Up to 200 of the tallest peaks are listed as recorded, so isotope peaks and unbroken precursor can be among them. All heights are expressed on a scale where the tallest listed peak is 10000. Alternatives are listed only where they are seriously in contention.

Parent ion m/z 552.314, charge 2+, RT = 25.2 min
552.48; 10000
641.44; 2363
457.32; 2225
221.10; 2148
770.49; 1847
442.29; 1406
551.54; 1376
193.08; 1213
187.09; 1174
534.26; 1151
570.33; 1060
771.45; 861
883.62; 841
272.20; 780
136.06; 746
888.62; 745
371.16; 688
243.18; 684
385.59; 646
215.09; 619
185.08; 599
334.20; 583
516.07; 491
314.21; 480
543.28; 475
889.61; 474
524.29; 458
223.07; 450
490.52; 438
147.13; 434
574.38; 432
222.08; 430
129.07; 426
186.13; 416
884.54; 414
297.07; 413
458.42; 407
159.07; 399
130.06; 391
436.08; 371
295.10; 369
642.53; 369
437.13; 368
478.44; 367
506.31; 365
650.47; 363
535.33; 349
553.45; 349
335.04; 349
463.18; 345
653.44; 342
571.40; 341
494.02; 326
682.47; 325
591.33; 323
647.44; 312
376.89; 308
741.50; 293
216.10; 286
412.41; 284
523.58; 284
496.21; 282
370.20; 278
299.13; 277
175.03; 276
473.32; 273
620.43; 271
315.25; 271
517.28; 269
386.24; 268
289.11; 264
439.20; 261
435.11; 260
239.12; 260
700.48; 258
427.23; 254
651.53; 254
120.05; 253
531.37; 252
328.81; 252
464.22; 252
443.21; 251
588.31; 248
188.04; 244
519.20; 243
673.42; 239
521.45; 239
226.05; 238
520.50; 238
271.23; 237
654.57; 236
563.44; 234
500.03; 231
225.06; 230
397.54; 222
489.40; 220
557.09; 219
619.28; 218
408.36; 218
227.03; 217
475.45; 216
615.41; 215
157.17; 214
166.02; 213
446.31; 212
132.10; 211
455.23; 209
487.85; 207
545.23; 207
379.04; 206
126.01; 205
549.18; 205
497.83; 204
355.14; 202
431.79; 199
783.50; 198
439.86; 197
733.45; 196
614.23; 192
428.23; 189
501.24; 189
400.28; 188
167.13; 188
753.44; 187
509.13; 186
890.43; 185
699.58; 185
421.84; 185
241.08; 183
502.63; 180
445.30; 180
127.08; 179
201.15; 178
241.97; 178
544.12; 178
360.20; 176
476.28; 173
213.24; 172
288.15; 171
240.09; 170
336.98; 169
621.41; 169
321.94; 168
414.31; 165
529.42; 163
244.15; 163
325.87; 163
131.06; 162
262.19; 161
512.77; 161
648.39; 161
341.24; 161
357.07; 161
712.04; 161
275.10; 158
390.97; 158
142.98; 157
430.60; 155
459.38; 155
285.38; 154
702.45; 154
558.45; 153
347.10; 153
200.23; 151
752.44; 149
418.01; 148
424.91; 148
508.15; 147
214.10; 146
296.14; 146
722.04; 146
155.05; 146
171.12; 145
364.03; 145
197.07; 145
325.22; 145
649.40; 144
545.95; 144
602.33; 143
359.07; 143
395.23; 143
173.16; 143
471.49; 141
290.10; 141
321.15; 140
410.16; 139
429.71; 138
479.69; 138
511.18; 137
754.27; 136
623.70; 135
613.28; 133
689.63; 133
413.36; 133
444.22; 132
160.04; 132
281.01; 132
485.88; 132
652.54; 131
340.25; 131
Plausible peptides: {"GYLEALGKPR": 0.99}
Modifications: none | Theoretical neutral mass: 1102.6135 Da | Protein match: Band 7 protein (Ccel_1382, B8I1D8) | Location: 186-195 | Cleavage: one end was not made by the enzyme
Annotated peaks:
m/z 272.20: y2
m/z 400.28: y3
m/z 457.32: y4
m/z 570.33: y5
m/z 641.44: y6
m/z 770.49: y7
m/z 883.62: y8
m/z 442.29: y8^2
m/z 221.10: b2
m/z 334.20: b3
m/z 463.18: b4
m/z 534.26: b5
m/z 647.44: b6
m/z 157.17: y1-H2O
m/z 752.44: y7-H2O
m/z 753.44: y7-NH3
m/z 445.30: b4-H2O
m/z 193.08: a2
m/z 136.06: immonium Y
m/z 458.42: y4 iso1
m/z 535.33: b5 iso1
m/z 571.40: y5 iso1
m/z 642.53: y6 iso1
m/z 648.39: b6 iso1
m/z 771.45: y7 iso1
m/z 884.54: y8 iso1

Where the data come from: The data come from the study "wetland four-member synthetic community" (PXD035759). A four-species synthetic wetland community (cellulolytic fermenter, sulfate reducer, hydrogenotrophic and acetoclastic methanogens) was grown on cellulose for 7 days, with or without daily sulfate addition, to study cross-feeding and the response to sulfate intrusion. Recorded for this sample: organism: Ruminiclostridium cellulolyticum + Desulfovibrio vulgaris + Methanospirillum hungatei + Methanosaeta concilii; strain: H10 + Hildenborough + JF-1 + GP6; material: cells (quad-culture cell pellet); medium: modified VM medium with 10 g/L cellulose. Protease: trypsin. Tandem mass spectra were obtained on LTQ Orbitrap Elite by means of HCD fragmentation. Expect fragment mass errors of up to 0.5 m/z.